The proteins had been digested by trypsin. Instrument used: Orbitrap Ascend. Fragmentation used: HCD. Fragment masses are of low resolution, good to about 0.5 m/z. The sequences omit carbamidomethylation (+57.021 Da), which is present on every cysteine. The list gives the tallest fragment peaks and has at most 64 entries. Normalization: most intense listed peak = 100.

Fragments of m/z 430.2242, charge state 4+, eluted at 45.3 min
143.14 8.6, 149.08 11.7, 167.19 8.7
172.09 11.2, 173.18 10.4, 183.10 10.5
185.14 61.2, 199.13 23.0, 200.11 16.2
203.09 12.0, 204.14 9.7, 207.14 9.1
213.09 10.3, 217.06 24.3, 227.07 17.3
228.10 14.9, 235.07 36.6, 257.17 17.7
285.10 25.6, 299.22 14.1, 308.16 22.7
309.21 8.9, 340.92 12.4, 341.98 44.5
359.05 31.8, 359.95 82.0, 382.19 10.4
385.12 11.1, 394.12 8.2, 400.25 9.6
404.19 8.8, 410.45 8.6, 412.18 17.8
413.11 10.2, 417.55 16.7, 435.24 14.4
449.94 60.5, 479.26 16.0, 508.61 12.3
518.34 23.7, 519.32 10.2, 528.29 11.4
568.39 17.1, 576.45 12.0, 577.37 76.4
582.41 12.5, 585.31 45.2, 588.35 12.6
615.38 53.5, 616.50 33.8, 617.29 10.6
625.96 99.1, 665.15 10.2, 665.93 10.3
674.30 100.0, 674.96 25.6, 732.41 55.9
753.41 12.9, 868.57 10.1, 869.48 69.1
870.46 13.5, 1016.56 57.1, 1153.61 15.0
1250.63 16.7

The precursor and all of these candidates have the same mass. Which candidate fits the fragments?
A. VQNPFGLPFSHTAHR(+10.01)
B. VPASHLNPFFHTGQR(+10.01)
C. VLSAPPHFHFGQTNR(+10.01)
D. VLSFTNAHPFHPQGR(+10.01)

Choose C, VLSAPPHFHFGQTNR(+10.01). b and y ion matches: 5 for A, 5 for B, 20 for C and 11 for D.

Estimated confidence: 99%
Fragment ions:
167.19,y1-H2O
185.14,y1
213.09,b2
299.22,y2
400.25,y3
435.24,y7²⁺
449.94,y11³⁺
528.29,y4
568.39,y9-H2O²⁺ or y5-NH3
577.37,y9²⁺
585.31,y5
625.96,y10²⁺
674.30,y11²⁺
732.41,y6
753.41,y13²⁺
869.48,y7
870.46,y7 13C
1016.56,y8
1153.61,y9
1250.63,y10